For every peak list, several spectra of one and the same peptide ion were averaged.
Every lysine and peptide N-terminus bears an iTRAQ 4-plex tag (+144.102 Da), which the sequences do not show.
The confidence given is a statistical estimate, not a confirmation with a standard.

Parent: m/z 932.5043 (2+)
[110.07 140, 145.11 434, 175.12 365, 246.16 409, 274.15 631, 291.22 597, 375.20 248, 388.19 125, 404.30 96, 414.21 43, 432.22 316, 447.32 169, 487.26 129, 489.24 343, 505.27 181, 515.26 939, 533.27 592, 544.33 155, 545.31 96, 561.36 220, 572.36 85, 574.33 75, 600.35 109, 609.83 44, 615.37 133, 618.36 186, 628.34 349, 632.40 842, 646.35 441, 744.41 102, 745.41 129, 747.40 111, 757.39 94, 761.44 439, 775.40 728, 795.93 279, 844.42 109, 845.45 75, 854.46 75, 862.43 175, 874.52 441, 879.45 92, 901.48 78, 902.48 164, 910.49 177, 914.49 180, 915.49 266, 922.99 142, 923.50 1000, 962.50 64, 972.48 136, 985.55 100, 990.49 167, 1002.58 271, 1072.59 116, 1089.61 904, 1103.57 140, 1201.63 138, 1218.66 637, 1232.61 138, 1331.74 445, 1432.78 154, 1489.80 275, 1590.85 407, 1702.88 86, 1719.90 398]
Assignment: ETGTLESQLEANKR (high)
Formula: C72[13C]6H134N22[15N]2O28
Theoretical neutral mass: 1862.9941 Da
Backbone bonds with an ion: 13 of 13
Order not shown by the fragments: none
Annotation: 145.11 [whole tag], 175.12 [y1], 246.16 [a1], 274.15 [b1], 375.20 [b2], 414.21 [b3-H2O], 432.22 [b3], 447.32 [y2], 505.27 [a4], 515.26 [b4-H2O], 533.27 [b4], 544.33 [y3-NH3], 545.31 [y8(2+)], 561.36 [y3], 609.83 [y9(2+)], 615.37 [y4-NH3], 618.36 [a5], 628.34 [b5-H2O], 632.40 [y4], 646.35 [b5], 744.41 [y5-NH3], 745.41 [y12(2+)], 747.40 [a6], 757.39 [b6-H2O], 761.44 [y5], 775.40 [b6], 795.93 [y13(2+)], 844.42 [b7-H2O], 845.45 [b13(2+)], 862.43 [b7], 874.52 [y6], 923.50 [p-H2O(2+)], 962.50 [a8], 972.48 [b8-H2O], 985.55 [y7-NH3], 990.49 [b8], 1002.58 [y7], 1072.59 [y8-NH3], 1089.61 [y8], 1103.57 [b9], 1201.63 [y9-NH3], 1218.66 [y9], 1232.61 [b10], 1331.74 [y10], 1432.78 [y11], 1489.80 [y12], 1590.85 [y13]

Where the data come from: The sample was obtained from Plasmodium falciparum. Fragmentation was done with HCD.